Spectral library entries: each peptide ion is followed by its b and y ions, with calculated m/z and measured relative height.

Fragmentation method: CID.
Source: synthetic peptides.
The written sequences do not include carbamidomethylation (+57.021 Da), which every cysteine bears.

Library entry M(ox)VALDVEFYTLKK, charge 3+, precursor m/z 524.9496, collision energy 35
245.173 1 y_4++
247.111 7 b_2
275.208 1 y_2
318.148 4 b_3
388.292 1 y_3
400.239 7 y_6++
431.232 2 b_4
514.295 26 y_8++
546.259 3 b_5
571.808 6 y_9++
628.350 19 y_10++
645.328 2 b_6
652.403 4 y_5
663.869 100 y_11++
713.403 12 y_12++
713.868 12 b_12++
774.370 3 b_7
799.471 2 y_6
921.439 1 b_8
928.514 1 y_7
1027.582 1 y_8
1142.609 1 y_9
1185.550 1 b_10
1298.634 1 b_11

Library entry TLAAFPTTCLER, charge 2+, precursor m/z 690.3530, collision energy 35
215.139 3 b_2
286.176 5 b_3
304.162 1 y_2
357.213 8 b_4
390.189 1 y_6++
417.246 1 y_3
438.716 2 y_7++
504.282 23 b_5
512.250 8 y_8++
547.769 2 y_9++
577.276 1 y_4
583.287 15 y_10++
601.334 2 b_6
639.829 1 y_11++
678.324 1 y_5
702.382 1 b_7
779.372 2 y_6
803.430 1 b_8
876.424 100 y_7
963.460 1 b_9
1023.493 35 y_8
1076.544 1 b_10
1094.530 8 y_9
1165.567 8 y_10
1205.587 1 b_11

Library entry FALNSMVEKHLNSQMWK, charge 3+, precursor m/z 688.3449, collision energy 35
219.113 9 b_2
232.620 1 y_3++
332.197 3 b_3
333.192 4 y_2
397.187 1 y_6++
446.240 2 b_4
453.729 1 y_7++
464.233 11 y_3
522.258 8 y_8++
533.272 2 b_5
579.292 5 b_10++
586.306 19 y_9++
592.291 1 y_4
635.834 5 b_11++
650.827 8 y_10++
664.312 2 b_6
679.323 19 y_5
692.856 1 b_12++
700.361 9 y_11++
736.372 2 b_13++
763.381 1 b_7
765.881 26 y_12++
793.366 15 y_6
800.401 4 b_14++
809.397 52 y_13++
866.419 90 y_14++
892.423 2 b_8
906.450 8 y_7
922.961 100 y_15++
958.479 21 y_16++
958.961 21 b_16++
1020.518 1 b_9
1043.509 8 y_8
1157.577 1 b_10
1171.604 2 y_9
1270.661 1 b_11
1300.647 1 y_10
1384.704 1 b_12
1399.715 1 y_11
1530.756 1 y_12

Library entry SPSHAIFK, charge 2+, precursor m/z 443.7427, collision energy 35
147.113 21 y_1
185.092 34 b_2
205.095 1 b_4++
272.124 7 b_3
294.181 28 y_2
297.156 7 b_6++
308.184 6 y_5++
351.700 100 y_6++
370.690 4 b_7++
400.227 97 y_7++
407.265 20 y_3
409.183 18 b_4
478.302 26 y_4
480.220 9 b_5
593.304 34 b_6
615.361 37 y_5
702.393 68 y_6
740.373 36 b_7
799.446 3 y_7